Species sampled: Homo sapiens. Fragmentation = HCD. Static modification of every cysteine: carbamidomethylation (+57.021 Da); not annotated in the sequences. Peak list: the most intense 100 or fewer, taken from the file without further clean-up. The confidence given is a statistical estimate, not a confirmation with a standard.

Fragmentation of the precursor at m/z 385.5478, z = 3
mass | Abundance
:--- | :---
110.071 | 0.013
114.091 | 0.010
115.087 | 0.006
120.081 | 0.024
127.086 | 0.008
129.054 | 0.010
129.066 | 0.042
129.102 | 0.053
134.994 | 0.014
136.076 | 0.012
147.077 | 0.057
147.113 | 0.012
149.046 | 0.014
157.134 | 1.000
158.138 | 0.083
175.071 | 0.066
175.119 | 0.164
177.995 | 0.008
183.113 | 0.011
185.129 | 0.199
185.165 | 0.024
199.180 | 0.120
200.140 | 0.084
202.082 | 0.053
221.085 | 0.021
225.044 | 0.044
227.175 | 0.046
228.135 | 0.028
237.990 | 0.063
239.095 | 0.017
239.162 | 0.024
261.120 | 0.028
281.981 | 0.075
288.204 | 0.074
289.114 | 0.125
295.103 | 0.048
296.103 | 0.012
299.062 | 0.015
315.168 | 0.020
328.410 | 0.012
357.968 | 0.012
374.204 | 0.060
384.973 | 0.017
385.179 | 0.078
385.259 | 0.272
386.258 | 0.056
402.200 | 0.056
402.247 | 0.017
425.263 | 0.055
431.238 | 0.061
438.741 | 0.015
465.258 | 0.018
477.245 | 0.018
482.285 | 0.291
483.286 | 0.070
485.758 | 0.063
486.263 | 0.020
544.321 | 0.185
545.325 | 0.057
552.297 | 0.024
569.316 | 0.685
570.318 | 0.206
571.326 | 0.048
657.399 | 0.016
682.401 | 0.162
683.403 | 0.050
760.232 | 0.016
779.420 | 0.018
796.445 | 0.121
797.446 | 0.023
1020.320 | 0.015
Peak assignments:
  175.12 y1
  288.20 y2
  425.26 y3
  482.29 y4
  569.32 y5
  682.40 y6
  796.45 y7
  485.76 y9^2
  185.13 b2
  465.26 y4-17
  779.42 y7-17
  477.25 y9-17^2
  157.13 a2
  147.08 int SS-28
  175.07 int SS
  200.14 int NL-28
  202.08 int SN
  228.14 int NL
  289.11 int SSN
  315.17 int SNL
  402.20 int ISSN
  110.07 H immonium
  158.14 a2 iso1
  483.29 y4 iso1
  486.26 y9^2 iso1
  570.32 y5 iso1
  571.33 y5 iso2
  683.40 y6 iso1
  797.45 y7 iso1
Best match: AISSNLSGHLR
Certainty: 99%
Chemical formula: C48H83N17O16
Precursor error: +1.0 ppm
Share of listed intensity explained: 70%
From protein: Zinc finger protein 266 (ZNF266, Q14584)
Residues: 418-428
Organism: Homo sapiens
Precursor neutral mass: 1153.622 Da
Order not fixed by the main ion series: A1-I2